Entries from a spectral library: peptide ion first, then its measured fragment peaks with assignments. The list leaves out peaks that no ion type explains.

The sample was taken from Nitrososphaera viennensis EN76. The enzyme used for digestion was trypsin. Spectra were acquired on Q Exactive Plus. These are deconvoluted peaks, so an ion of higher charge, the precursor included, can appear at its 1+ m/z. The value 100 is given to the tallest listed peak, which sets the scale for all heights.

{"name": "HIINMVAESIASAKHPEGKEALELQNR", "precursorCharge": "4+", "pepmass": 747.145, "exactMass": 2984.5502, "mzs": [223.155, 228.135, 246.091, 251.150, 346.223, 354.696, 364.234, 390.218, 478.277, 498.256, 530.306, 609.314, 659.349, 708.382, 772.433, 779.424, 792.924, 824.943, 843.468, 908.457, 972.510, 977.483, 995.498, 1039.549, 1139.592, 1189.143, 1383.728, 1806.954, 1877.982, 2207.129, 2985.548], "intensities": [75, 8, 6, 70, 8, 18, 7, 7, 24, 8, 26, 64, 33, 46, 12, 19, 4, 6, 19, 10, 24, 27, 18, 17, 41, 5, 100, 30, 80, 18, 65], "annotation": ["a2", "int. IN", "int. NM", "b2", "b3-18", "b6^2", "b3", "b7^2", "b4", "b9^2", "y4", "b5", "y5", "b6", "y6", "b7", "b15-18^2", "y14^2", "y7", "b8", "y8", "b9-18", "b9", "y19^2", "y21^2", "y22^2", "y12", "y16", "y17", "y20", "p"]}
How sure: confident, 99%